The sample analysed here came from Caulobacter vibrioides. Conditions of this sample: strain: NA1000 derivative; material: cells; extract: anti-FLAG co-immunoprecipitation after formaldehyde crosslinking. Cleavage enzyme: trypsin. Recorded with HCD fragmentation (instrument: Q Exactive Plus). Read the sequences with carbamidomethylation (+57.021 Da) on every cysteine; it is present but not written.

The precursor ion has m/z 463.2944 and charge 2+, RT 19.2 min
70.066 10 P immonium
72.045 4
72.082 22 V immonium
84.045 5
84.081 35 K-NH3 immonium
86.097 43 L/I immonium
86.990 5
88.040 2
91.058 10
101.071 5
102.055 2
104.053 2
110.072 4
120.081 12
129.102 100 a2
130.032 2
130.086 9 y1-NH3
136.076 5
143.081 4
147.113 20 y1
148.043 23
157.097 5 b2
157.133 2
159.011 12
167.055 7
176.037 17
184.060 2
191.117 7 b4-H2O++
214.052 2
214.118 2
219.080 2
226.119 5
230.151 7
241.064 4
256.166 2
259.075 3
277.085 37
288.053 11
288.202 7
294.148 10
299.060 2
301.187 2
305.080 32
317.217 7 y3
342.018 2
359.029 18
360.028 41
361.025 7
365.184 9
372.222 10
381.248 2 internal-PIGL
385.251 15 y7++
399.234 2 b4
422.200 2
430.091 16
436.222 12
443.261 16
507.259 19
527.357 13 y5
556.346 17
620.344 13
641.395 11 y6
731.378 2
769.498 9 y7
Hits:
1. GVKNPIGLK (prob. 0.99)
Chemical formula: C42H76N12O11
Calculated mass: 924.5757 Da
Share of listed intensity explained: 42%
Backbone bonds with an ion: 5 of 8
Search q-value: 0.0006
Order not shown by the fragments: G1-V2, P5-I6, G7-L8